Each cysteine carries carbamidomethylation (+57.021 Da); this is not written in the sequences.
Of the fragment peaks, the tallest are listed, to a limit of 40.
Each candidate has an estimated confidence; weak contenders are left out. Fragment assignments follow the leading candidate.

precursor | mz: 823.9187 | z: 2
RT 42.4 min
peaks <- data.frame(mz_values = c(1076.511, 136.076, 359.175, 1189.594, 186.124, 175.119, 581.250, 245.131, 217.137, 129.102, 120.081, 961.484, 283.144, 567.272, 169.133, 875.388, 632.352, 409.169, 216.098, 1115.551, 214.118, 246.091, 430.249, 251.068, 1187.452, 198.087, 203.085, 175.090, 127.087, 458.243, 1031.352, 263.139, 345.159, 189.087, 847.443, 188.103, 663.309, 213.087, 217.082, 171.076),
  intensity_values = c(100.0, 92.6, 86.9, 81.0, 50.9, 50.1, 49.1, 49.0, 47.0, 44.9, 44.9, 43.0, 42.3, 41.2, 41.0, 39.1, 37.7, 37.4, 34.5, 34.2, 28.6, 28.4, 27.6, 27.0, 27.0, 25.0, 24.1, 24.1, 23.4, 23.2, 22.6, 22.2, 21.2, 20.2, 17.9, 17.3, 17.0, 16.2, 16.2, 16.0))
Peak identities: 120.081 is imm(F); 175.119 is y1; 217.137 is a2; 245.131 is b2; 345.159 is int MNV; 359.175 is b3; 430.249 is a4; 458.243 is b4; 632.352 is y5; 847.443 is y7; 961.484 is y8; 1076.511 is y9; 1189.594 is y10
Likeliest peptide: LMNVLN(+0.98)NTNPNFVR
Match probability: 98%
Other candidates: none
Modifications: deamidation on N6; Calculated mass: 1645.8246 Da; Precursor error: -1.1 ppm; Matched intensity: 42%; Bond coverage: 8 of 13; Order not fixed by the main ion series: L1-M2, T8-N9, P10-V13

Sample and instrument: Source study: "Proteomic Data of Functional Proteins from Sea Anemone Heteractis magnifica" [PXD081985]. Tissue lysed in urea buffer with protease inhibitors, 10 kDa ultrafiltration, TCEP reduction, iodoacetamide alkylation, acetone precipitation, trypsin digestion, C18 desalting; Easy-nanoLC 1200 with Q Exactive Plus, positive mode, HCD data-dependent acquisition. The sample: organism: Heteractis magnifica; material: tentacle tissue. Digestion was done with trypsin. Ions fragmented via HCD.